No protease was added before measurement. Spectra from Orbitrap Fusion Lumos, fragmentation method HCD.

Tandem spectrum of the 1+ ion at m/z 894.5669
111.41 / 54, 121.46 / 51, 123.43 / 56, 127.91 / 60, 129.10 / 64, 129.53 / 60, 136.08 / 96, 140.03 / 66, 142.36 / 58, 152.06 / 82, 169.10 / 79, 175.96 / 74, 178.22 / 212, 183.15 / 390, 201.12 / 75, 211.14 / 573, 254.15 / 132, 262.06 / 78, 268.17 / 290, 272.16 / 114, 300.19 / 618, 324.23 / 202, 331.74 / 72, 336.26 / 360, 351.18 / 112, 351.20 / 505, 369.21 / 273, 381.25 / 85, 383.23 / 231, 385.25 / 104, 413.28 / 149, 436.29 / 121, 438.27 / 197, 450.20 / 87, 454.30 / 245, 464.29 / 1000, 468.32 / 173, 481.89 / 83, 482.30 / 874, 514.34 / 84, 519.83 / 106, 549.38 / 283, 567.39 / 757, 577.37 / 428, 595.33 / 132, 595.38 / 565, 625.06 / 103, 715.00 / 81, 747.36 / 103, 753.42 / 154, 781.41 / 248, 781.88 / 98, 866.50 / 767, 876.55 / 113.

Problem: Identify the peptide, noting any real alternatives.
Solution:
1) LPIGTLPLA (0.98)

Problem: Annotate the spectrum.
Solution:
300.19 y3
413.28 y4
211.14 b2
324.23 b3
381.25 b4
482.30 b5
595.38 b6
464.29 b5-H2O
577.37 b6-H2O
183.15 a2
454.30 a5
567.39 a6
876.55 precursor-H2O
254.15 internal IGT-H2O
268.17 internal PIG
272.16 internal IGT
369.21 internal PIGT
385.25 internal IGTL

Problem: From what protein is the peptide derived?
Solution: Gamma-tubulin complex component 2 (TUBGCP2, Q9BSJ2), residues 203 to 211.